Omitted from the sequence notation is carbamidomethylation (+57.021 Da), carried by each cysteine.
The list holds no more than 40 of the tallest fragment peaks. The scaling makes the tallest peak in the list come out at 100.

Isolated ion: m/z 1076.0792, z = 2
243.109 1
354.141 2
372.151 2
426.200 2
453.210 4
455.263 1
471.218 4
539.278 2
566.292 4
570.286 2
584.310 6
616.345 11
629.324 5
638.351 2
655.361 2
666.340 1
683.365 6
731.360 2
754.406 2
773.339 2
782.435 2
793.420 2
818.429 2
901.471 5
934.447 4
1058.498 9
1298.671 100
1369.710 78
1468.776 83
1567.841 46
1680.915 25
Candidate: EGGQVLVVAPSNVAVDQLAER
Conf.: very likely
Could also be: -
Mods: none
Formula: C92H155N27O32
Theoretical neutral mass: 2150.1331 Da
Backbone bonds with an ion: 9 of 20
Precursor neutral mass: 2150.144 Da
Interpreted peaks: {"int(GGQ)": 243.11, "b4-H2O": 354.14, "b4": 372.15, "b5-H2O": 453.21, "b5": 471.22, "b6-H2O": 566.29, "b6": 584.31, "y5": 616.35, "b7-NH3": 666.34, "b7": 683.37, "y6": 731.36, "b8": 782.44, "y8": 901.47, "y12": 1298.67, "y13": 1369.71, "y14": 1468.78, "y15": 1567.84, "y16": 1680.92}

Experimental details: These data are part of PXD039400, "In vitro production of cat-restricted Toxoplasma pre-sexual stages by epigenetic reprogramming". The study covers Homo sapiens and Toxoplasma gondii RH. Sample details: strain: RH AP2XII-1 mAID / AP2XI-2 mAID; material: infected human foreskin fibroblast cells; genotype: AP2XII-1 and AP2XI-2 conditional double knockdown (auxin-inducible degron); treatment: indole-3-acetic acid (AP2 depletion); time: 48 h; medium: DMEM with 10% fetal bovine serum. Protein digestion was performed with trypsin. Instrument for these spectra: Q Exactive HF.